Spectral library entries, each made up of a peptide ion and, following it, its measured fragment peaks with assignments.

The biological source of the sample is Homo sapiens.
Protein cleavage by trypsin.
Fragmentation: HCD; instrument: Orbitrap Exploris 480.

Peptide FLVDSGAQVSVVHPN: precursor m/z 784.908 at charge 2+
110.071 232 immonium H
118.673 44
120.071 54
120.081 666 immonium F
129.102 58
136.075 98
147.112 48
168.262 40
175.119 203
185.163 85
187.109 49 internal VS
230.114 360 y2
233.164 999 a2
261.160 976 b2
270.701 43
331.119 49
348.163 52
349.160 103 y3-H2O
350.136 49
367.172 291 y3
395.236 53
423.234 98 internal SVVH
430.192 45
459.177 60
466.236 86 y4
522.296 66
542.323 107
558.250 63
652.342 296 y6
653.335 70
654.830 94 y13++
690.344 49 b7
726.339 67
727.303 53
735.800 56
736.310 67
750.335 61
751.398 250 y7
752.393 62
767.340 150
778.410 73
843.402 72
862.430 61 y8-NH3
865.448 85
879.459 182 y8
950.485 150
980.467 156
1007.526 245 y10
1077.537 64 y11-NH3
1079.545 117
1094.574 219 y11
1095.553 49
1192.573 73 y12-NH3
1209.591 446 y12
1210.573 137
1308.628 192
1309.598 73
P(correct): 99%

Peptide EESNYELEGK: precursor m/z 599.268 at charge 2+
129.066 122
129.102 253 y1-H2O
130.050 46
130.086 91 y1-NH3
136.076 216 immonium Y
139.050 64
147.113 185 y1
157.061 74
167.081 124
168.066 56
174.088 44 internal SN-CO
184.073 54 internal SN-H2O
186.124 151 y2-H2O
187.106 48 y2-NH3
195.076 281
202.082 316 internal SN
204.134 999 y2
213.087 288
215.139 60 internal EL-CO
231.098 624 a2
241.082 470 b2-H2O
243.134 92 internal EL
250.118 51 internal NY-CO
259.092 211 b2
278.114 73 internal NY
293.113 175 internal YE
310.104 61
315.166 465 y3-H2O
320.124 170
328.114 131 b3-H2O
333.177 445 y3
365.144 77 internal SNY
379.125 207
396.153 43
397.137 95
406.198 86 internal YEL
407.158 65 internal NYE
414.163 42
424.147 90
425.131 65
431.156 46
442.158 127 b4-H2O
443.145 47 b4-NH3
446.261 606 y4
449.165 102
476.176 50
477.161 97
494.189 121 internal ESNY
542.185 106
557.293 205 y5-H2O
560.197 91
575.304 478 y5
588.195 61
605.220 209 b5-H2O
606.210 57 b5-NH3
671.228 46
702.343 42
717.237 59
738.367 492 y6
748.350 46
835.386 84 y7-NH3
852.411 174 y7
922.417 97 y8-NH3
939.442 511 y8
P(correct): 99%

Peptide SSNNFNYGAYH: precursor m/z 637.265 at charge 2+
110.071 324 immonium H
120.081 173 immonium F
129.066 155 internal GA
129.102 104
130.065 117
136.076 134 immonium Y
147.076 312 a2
156.077 999 y1
159.091 278
166.086 438
175.072 182 b2
175.119 209
183.747 95
184.071 137 internal SN-H2O
202.083 107 internal SN
213.277 79
231.171 77
245.111 112
246.114 113
253.724 86
264.763 94
319.139 451 y2
358.134 116
376.162 97 internal NNF
390.174 214 y3
399.857 107
417.236 108
418.233 206
447.196 417 y4
503.253 121
523.226 142
610.262 367 y5
620.264 120
724.303 341 y6
795.986 107
799.376 106
811.391 142
871.375 197 y7
948.023 99
968.378 97 y8-NH3
985.438 116
1027.461 326
1042.889 106
P(correct): 99%

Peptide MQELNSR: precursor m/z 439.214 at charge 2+
115.022 26
117.037 21
136.077 24
149.074 450
158.092 40 y1-NH3
175.119 64 y1
193.369 23
199.181 28
213.087 25
228.137 22
241.083 32
243.081 101 b2-NH3
258.109 42 internal QE
260.106 193 b2
262.151 97 y2
278.913 22
347.669 24
359.167 110 y3-NH3
364.688 171 y6-H2O++
376.194 164 y3
389.148 34 b3
421.698 46
422.191 28
423.188 45
489.278 365 y4
600.309 76 y5-H2O
601.304 38
618.320 999 y5
711.351 28
728.365 42 y6-H2O
729.353 319 y6-NH3
746.378 444 y6
756.355 22
P(correct): 99%

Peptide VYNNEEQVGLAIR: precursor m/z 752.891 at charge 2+
120.081 58
125.403 31
136.076 999 immonium Y
136.089 41
157.133 52 internal LA-CO
163.072 33
175.119 343 y1
184.072 57
185.128 34 internal LA
193.050 59
201.098 55 internal NN-CO
212.067 102
229.094 124 internal NN
235.144 758 a2
244.093 46 internal NE
261.090 39
263.139 234 b2
278.114 175 internal YN
288.203 159 y2
314.172 32
324.084 42
341.110 97
358.136 117 internal NNE
359.241 329 y3
375.132 36
377.181 119 b3
392.160 43
442.164 42
446.205 59
453.126 36
470.150 42
472.321 72 y4
487.171 33
521.197 37 internal YNNE
529.346 976 y5
575.255 32
586.219 35
603.244 48 b5-NH3
616.183 34
620.263 80 b5
628.415 455 y6
710.888 39
733.283 37
739.448 104 y7-NH3
756.473 534 y7
860.341 61 b7-NH3
867.509 87 y8-H2O
885.514 823 y8
895.509 35
996.552 117 y9-H2O
997.532 36 y9-NH3
1014.557 503 y9
1022.441 39
1094.557 35
1111.576 129 y10-NH3
1128.601 616 y10
1208.584 54
1225.602 234
1242.643 692 y11
1243.629 239
1253.615 110
1388.716 46
1405.697 77 y12
1416.664 187
P(correct): 99%